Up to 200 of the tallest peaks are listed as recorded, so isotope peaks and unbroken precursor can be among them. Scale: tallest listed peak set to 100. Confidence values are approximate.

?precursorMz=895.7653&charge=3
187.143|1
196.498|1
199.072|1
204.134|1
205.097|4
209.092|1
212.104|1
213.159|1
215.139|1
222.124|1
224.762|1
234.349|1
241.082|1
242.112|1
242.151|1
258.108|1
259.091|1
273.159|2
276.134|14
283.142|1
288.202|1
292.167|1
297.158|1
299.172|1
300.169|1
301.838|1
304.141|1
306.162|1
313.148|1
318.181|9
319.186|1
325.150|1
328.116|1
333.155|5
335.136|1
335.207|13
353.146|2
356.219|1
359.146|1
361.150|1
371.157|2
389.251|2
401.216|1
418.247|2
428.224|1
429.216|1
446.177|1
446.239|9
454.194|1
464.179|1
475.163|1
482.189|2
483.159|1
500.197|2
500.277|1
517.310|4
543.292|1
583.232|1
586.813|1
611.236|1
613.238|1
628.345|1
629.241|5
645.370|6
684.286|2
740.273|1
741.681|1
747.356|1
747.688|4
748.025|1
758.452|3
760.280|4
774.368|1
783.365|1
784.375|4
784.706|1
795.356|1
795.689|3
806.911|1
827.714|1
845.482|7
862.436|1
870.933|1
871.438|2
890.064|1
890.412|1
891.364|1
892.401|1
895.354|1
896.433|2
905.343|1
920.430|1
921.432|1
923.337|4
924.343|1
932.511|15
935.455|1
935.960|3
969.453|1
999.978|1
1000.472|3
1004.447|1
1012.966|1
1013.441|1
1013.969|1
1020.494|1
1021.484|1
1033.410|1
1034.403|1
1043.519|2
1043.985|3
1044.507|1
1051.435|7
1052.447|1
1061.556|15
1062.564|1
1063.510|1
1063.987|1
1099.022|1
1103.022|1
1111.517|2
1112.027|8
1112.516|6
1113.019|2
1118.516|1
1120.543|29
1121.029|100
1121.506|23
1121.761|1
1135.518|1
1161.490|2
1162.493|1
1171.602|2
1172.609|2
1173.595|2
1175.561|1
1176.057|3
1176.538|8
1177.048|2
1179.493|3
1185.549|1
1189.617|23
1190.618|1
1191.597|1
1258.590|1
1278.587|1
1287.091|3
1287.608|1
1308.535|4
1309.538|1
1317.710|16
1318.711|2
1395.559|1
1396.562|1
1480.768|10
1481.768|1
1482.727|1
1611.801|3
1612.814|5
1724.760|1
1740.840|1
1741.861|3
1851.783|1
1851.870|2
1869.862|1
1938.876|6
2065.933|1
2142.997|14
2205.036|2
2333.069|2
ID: LGFQPGSEEEMYKQESSLQQTIR
Estimated confidence: 0.99
Runners-up: nothing close
Mods: none
Precursor error: -0.4 ppm
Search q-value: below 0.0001
Protein match: Structural maintenance of chromosomes protein (SMACR_00874, A0A8S9A6S5)
Species: Sordaria macrospora
Order taken from the database: L1-F3, G6-S7, I22-R23
Fragment matches: TI-CO internal = 187.14, GF internal = 205.10, TI internal = 215.14, EE-H2O internal = 241.08, PGS internal = 242.11, LQ internal = 242.15, QE internal = 258.11, EE internal = 259.09, FQ internal = 276.13, QPG internal = 283.14, y2 = 288.20, YK internal = 292.17, b3-H2O = 300.17, b3 = 318.18, b3 isotope = 319.19, GFQ internal = 333.16, PGSE internal = 371.16, y3 = 389.25, a4 = 418.25, b4-H2O = 428.22, b4-NH3 = 429.22, b4 = 446.24, SEEE internal = 475.16, PGSEE internal = 500.20, y4-NH3 = 500.28, y4 = 517.31, b5 = 543.29, y5-NH3 = 628.35, PGSEEE internal = 629.24, y5 = 645.37, y6 = 758.45, y7 = 845.48, y14 2+ = 870.93, y8 = 932.51, y15 2+ = 935.46, y16 2+ = 999.98, y9 = 1061.56, y9 isotope = 1062.56, y19-H2O 2+ = 1111.52, y19-NH3 2+ = 1112.03, y10-H2O = 1171.60, y10-H2O isotope = 1172.61, y20-H2O 2+ = 1175.56, y20-NH3 2+ = 1176.06, y10 = 1189.62, y10 isotope = 1190.62, y11 = 1317.71, y11 isotope = 1318.71, y12 = 1480.77, y12 isotope = 1481.77, y13 = 1611.80, y13 isotope = 1612.81, y14 = 1740.84, y15-H2O = 1851.87, y18 = 2143.00

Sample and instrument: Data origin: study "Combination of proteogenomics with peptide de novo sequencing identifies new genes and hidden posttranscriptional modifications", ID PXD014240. organism=Sordaria macrospora. Sample details: strain: R19027 (wild type); genotype: wild type; genome: PRJNA391581; material: mycelium; time: 7 days; medium: BMM liquid medium; method: trypsin digestion, pH 8. Protein cleavage by trypsin.